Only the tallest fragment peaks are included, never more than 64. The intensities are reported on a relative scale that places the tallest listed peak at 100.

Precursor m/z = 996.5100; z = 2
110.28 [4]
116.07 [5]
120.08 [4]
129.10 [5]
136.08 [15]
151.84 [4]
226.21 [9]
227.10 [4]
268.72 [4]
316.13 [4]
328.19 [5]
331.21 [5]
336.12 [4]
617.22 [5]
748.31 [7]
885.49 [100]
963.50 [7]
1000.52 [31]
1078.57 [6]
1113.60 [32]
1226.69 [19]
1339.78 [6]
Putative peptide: ESYGDTLIIDPWGTIVGR, probable
Modified residues: none
Elemental formula: C90H138N22O29
Monoisotopic mass: 1991.0000 Da
Precursor error: +2.7 ppm
Share of listed intensity explained: 77%
Cleavages seen: 6 of 17
Species: Solanum lycopersicum
Neutral mass: 1991.005 Da
Stretches of unproven order: E1-T6, P11-I15, V16-R18
Assigned peaks: {"885.49": "y8", "1113.60": "y10", "1000.52": "y9", "1226.69": "y11", "136.08": "immonium Y", "748.31": "b7-H2O", "1339.78": "y12", "331.21": "y3", "336.12": "internal YGD"}

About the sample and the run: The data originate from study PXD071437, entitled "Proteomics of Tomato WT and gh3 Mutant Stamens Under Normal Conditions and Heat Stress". Species sampled: Solanum lycopersicum. Experimental condition: strain: Micro-Tom; material: stamens from 10 mm floral buds. Proteolysis was carried out with trypsin. MS used: Q Exactive.